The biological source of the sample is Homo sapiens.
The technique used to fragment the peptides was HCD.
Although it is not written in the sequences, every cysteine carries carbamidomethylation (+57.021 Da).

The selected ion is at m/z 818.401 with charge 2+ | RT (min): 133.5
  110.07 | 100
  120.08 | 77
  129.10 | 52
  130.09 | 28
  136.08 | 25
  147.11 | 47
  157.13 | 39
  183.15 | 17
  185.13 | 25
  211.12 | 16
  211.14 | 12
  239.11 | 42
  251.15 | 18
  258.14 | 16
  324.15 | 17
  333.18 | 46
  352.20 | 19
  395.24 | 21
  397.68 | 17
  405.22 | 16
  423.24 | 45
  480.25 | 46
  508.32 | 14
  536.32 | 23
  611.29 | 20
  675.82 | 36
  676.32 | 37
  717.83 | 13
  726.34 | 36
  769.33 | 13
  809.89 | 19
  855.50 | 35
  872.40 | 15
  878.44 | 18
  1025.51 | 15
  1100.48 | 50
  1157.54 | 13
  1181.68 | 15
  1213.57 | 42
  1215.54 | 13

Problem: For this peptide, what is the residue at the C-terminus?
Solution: Lysine [K].

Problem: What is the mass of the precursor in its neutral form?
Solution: 1634.787 Da, the result of (m/z minus 1.00728) times 2.

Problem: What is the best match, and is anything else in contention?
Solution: AITHLNNNFMFGQ[Deamidated]K - 99%

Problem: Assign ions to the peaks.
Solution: {"147.11": "y1", "333.18": "y3", "480.25": "y4", "611.29": "y5", "872.40": "y7", "1100.48": "y9", "1213.57": "y10", "675.82": "y11^2", "726.34": "y12^2", "185.13": "b2", "423.24": "b4", "536.32": "b5", "878.44": "b8", "1025.51": "b9", "129.10": "y1-H2O", "130.09": "y1-NH3", "258.14": "y2-H2O", "717.83": "y12-NH3^2", "405.22": "b4-H2O", "157.13": "a2", "395.24": "a4", "508.32": "a5", "809.89": "parent-NH3^2", "211.12": "internal TH-CO", "239.11": "internal TH", "251.15": "internal HL", "352.20": "internal ITH", "110.07": "imm H", "120.08": "imm F", "676.32": "y11^2 M+1"}

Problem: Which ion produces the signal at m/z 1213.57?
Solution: That peak, m/z 1213.57, is y10: the last 10 residues (LNNNFMFGQK), charge 1+.

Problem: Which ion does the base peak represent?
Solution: Ion: imm H. m/z: 110.07. Corresponds to the immonium ion of histidine.